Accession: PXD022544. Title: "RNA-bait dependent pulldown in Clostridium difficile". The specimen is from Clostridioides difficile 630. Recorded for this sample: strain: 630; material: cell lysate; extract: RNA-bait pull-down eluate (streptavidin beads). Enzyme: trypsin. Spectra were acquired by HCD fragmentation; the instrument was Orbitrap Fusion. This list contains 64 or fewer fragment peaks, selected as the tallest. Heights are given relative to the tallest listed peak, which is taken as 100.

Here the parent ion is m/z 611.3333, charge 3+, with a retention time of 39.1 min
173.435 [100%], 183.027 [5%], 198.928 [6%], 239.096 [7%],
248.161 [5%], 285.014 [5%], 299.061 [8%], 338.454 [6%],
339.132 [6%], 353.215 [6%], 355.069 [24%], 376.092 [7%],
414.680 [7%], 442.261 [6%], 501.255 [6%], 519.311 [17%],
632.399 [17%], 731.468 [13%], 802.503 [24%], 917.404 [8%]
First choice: DGPSAGITM[Oxidation]ALAVISALTK
Conf.: 90%
Molecular formula: C79H138N20O27S | Calculated monoisotopic mass: 1830.9761 Da | Backbone bonds with an ion: 6 of 18 | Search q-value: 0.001 | From protein: Lon protease (lon, Q180E4)
Fragment ions:
248.16 → y2
339.13 → b4-H2O
519.31 → y5
632.40 → y6
731.47 → y7
802.50 → y8
917.40 → b10